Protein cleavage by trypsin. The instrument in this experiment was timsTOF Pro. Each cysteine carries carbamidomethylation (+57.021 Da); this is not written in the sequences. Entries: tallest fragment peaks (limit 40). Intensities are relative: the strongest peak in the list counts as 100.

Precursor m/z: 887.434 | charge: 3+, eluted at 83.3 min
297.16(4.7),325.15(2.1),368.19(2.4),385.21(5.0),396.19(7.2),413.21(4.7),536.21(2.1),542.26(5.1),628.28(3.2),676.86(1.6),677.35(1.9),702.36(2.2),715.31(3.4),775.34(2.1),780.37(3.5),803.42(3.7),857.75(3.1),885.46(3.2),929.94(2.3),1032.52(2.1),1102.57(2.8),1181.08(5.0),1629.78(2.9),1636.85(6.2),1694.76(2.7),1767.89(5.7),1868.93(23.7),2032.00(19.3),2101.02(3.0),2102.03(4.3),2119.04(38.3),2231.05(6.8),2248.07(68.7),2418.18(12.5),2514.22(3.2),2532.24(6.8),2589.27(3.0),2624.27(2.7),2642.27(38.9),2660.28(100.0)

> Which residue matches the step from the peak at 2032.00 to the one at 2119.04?
The step is 87.04; serine (S) has residue mass 87.03 and matches it.

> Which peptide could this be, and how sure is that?
AGNGLESYTMAVNHLADLTTEEVPK (prob. 99%)

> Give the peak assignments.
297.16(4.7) ?,325.15(2.1) ?,368.19(2.4) ?,385.21(5.0) ?,396.19(7.2) b5-17,413.21(4.7) b5,536.21(2.1) ?,542.26(5.1) b6,628.28(3.2) ?,676.86(1.6) y12^2,677.35(1.9) ?,702.36(2.2) y6,715.31(3.4) ?,775.34(2.1) ?,780.37(3.5) ?,803.42(3.7) y7,857.75(3.1) ?,885.46(3.2) ?,929.94(2.3) ?,1032.52(2.1) ?,1102.57(2.8) y10,1181.08(5.0) y21^2,1629.78(2.9) b16,1636.85(6.2) y15,1694.76(2.7) ?,1767.89(5.7) y16,1868.93(23.7) y17,2032.00(19.3) y18,2101.02(3.0) y19-18,2102.03(4.3) y19-17,2119.04(38.3) y19,2231.05(6.8) y20-17,2248.07(68.7) y20,2418.18(12.5) y22,2514.22(3.2) b24,2532.24(6.8) y23,2589.27(3.0) y24,2624.27(2.7) ?,2642.27(38.9) ?,2660.28(100.0) parent

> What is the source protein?
Cystein proteinase inhibitor protein salarin (salarin, Q70SU8, Salmo salar), residues 72 to 96.

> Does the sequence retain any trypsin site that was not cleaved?
No missed cleavages.

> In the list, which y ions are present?
y6, y7, y10, y12, y15, y16, y17, y18, y19, y20, y21, y22, y23 and y24.

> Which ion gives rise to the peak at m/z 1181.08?
Ion: y21^2. m/z: 1181.08. Corresponds to the last 21 residues (LESYTMAVNHLADLTTEEVPK), charge 2+.